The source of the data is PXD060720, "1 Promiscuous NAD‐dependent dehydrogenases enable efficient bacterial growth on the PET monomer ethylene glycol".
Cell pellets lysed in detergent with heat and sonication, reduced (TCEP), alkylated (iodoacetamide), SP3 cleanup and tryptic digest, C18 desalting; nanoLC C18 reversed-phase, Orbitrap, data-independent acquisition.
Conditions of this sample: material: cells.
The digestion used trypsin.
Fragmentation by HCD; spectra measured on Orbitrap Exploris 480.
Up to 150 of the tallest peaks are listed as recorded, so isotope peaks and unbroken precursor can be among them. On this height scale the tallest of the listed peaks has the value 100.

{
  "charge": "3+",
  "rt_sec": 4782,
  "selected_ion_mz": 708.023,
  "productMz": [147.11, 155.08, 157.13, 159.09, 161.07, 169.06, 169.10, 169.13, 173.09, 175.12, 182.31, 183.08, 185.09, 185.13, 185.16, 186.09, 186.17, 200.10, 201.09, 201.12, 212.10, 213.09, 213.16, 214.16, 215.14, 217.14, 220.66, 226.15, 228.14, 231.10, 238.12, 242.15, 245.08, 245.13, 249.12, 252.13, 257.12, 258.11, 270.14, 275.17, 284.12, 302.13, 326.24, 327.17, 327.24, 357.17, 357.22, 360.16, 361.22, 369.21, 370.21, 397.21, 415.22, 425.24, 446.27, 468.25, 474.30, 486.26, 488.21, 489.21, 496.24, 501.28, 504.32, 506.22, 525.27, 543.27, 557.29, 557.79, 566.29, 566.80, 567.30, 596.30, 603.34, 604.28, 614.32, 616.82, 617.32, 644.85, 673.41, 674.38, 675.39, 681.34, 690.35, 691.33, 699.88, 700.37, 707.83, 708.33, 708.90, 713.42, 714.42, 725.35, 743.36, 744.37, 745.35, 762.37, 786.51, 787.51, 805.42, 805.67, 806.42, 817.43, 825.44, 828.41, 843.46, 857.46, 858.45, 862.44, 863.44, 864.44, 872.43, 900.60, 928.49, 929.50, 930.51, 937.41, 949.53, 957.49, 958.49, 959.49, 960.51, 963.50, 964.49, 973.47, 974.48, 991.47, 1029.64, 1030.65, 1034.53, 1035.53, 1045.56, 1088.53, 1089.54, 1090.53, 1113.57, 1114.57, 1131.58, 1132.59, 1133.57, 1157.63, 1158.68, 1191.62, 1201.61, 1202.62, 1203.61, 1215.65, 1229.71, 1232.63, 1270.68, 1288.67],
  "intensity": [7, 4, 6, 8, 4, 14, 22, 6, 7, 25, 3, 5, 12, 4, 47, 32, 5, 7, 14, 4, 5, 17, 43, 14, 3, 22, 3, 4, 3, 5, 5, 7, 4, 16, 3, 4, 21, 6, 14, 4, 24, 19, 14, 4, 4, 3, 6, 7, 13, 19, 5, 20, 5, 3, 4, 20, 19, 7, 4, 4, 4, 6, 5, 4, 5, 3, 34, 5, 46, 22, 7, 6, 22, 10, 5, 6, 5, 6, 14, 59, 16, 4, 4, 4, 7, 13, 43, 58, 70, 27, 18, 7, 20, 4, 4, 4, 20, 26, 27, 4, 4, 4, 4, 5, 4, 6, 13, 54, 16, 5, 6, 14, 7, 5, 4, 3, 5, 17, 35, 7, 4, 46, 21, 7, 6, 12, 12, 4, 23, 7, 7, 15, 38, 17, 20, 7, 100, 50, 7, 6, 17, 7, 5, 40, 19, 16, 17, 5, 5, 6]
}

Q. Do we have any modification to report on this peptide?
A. Modifications to report: none.

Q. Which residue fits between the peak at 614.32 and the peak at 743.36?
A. A gap of 129.04 fits glutamate (E), residue mass 129.04.

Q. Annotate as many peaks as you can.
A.
* 175.12 = y1 +R
* 361.22 = y3 +SV
* 474.30 = y4 +L
* 603.34 = y5 +E
* 674.38 = y6 +A
* 805.42 = y7 +M
* 862.44 = y8 +G
* 963.50 = y9 +T
* 1034.53 = y10 +A
* 1131.58 = y11 +P
* 566.29 = y11(2+)
* 1232.63 = y12 +T
* 616.82 = y12(2+)
* 690.35 = y13(2+) +F
* 231.10 = b2 +ET
* 302.13 = b3 +A
* 415.22 = b4 +L
* 486.26 = b5 +A
* 543.27 = b6 +G
* 614.32 = b7 +A
* 743.36 = b8 +E
* 991.47 = b10 +FT
* 1088.53 = b11 +P
* 1113.57 = y11-18
* 557.29 = y11-18(2+)
* 681.34 = y13-18(2+)
* 213.09 = b2-18
* 284.12 = b3-18
* 397.21 = b4-18
* 468.25 = b5-18
* 525.27 = b6-18
* 596.30 = b7-18
* 725.35 = b8-18
* 872.43 = b9-18
* 973.47 = b10-18
* 155.08 = int(TA-18)
* 157.13 = int(AL-28)
* 169.10 = int(PA)
* 173.09 = int(TA)
* 183.08 = int(AE-18)
* 185.13 = int(AL)
* 200.10 = int(AGA)
* 201.09 = int(AE)
* 201.12 = int(LS)
* 242.15 = int(LAG)
* 249.12 = int(FT)
* 252.13 = int(TPA-18)
* 258.11 = int(GAE)
* 270.14 = int(TPA)
* 327.17 = int(PATG)
* 357.22 = int(TALA)
* 566.80 = y11(2+) isotope
* 567.30 = y11(2+) 2nd isotope
* 617.32 = y12(2+) isotope
* 675.39 = y6 isotope
* 806.42 = y7 isotope
* 863.44 = y8 isotope
* 964.49 = y9 isotope
* 974.48 = b10-18 isotope
* 1035.53 = y10 isotope
* 1114.57 = y11-18 isotope
* 1132.59 = y11 isotope

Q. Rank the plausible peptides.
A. {"ETALAGAEFTPATGMAELSVR": "99%"}
Apparently also in the isolation window: LVLMDEPLGALDK, 2+, precursor 707.38. Ions: y1 147.11, b2 213.16, b3 326.24, y7 713.42, y9 957.49, y11 1201.61